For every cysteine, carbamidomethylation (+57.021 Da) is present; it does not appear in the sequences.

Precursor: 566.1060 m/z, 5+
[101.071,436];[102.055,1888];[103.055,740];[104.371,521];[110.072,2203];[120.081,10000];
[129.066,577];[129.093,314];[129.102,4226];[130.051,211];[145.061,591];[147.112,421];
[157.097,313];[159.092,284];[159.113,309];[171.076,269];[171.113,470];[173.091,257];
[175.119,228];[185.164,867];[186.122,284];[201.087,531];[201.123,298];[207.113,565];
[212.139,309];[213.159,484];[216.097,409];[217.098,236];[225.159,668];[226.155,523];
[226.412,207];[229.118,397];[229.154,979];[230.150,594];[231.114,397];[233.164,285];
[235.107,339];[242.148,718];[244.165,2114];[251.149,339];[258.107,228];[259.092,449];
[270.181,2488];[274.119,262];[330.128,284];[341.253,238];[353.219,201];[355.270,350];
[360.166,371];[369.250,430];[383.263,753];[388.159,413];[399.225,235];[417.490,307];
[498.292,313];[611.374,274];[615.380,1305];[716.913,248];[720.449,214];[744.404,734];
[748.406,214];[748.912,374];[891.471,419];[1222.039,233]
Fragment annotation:
147.112  y1 +K
244.165  y2 +P
615.380  y6
748.912  y14++
171.113  b2 +IG
270.181  b3 +V
383.263  b4 +L
611.374  b6 +VE
129.102  y1-H2O
226.155  y2-H2O
716.913  y14-CH4SO++
355.270  a4
101.071  GA-CO internal
129.066  GA internal
145.061  SG internal
157.097  GV internal
173.091  AT internal
185.164  VL-CO internal
186.122  GK internal
201.087  AE internal
201.123  VE-CO internal
207.113  FS-CO internal
212.139  TK-H2O internal
213.159  VL internal
216.097  SGA internal
217.098  FS-H2O internal
229.118  VE internal
230.150  TK internal
235.107  FS internal
251.149  HI internal
258.107  GAE internal
259.092  EE internal
330.128  AEE internal
369.250  GVLV internal
102.055  immonium E
110.072  immonium H
120.081  immonium F
Assignment: IGVLVEFSGAEEVGKDLAM(ox)HIAATKPK [0.90]
Theoretical neutral mass: 2825.4997 Da; Precursor error: -2.2 ppm; Intensity explained: 78%; Bond coverage: 8 of 26; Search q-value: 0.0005; Source protein: Elongation factor Ts (tsf, Q7WJ93); Organism: Bordetella bronchiseptica; Neutral mass: 2825.494 Da; Order not shown by the fragments: I1-G2, V5-E6, F7-V13, G14-I21, A22-K25

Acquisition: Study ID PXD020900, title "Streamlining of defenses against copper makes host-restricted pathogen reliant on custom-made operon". Sample organism: Bordetella bronchiseptica. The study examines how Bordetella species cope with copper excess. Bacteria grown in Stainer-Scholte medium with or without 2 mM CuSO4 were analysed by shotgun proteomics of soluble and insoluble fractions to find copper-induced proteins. Conditions of this sample: material: cells; medium: Stainer-Scholte medium. Proteins were subjected to digestion with trypsin. Instrument used: Q Exactive.